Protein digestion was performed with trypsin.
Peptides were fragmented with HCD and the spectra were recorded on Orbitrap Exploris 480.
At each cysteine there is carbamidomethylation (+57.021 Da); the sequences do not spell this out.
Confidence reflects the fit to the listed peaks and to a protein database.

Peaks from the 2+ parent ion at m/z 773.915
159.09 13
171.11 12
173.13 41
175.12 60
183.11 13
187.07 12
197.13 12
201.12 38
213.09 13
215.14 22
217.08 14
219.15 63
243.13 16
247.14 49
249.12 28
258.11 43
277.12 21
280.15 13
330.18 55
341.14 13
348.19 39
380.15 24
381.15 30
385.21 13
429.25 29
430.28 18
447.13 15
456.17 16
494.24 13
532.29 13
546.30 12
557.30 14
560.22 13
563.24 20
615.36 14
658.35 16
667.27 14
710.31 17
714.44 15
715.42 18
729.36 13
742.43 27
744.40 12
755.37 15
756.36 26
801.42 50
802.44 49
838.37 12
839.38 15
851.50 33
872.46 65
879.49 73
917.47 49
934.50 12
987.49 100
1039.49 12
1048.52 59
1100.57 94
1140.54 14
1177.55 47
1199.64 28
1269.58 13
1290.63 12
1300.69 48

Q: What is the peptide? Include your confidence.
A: FVTVLN(+0.98)AGENNIVR [99%]

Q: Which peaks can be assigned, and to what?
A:
173.13	internal VT-CO
175.12	y1
183.11	internal VT-H2O
187.07	internal N(+0.98)A
201.12	internal VT
219.15	a2
247.14	b2
258.11	internal AGE
330.18	b3-H2O
348.19	b3
429.25	b4-H2O
615.36	y5
744.40	y6
801.42	y7
872.46	y8
987.49	y9
1100.57	y10
1199.64	y11
1300.69	y12

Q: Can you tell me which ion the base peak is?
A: mz=987.49; ion=y9; description=the last 9 residues (NAGENNIVR), charge 1+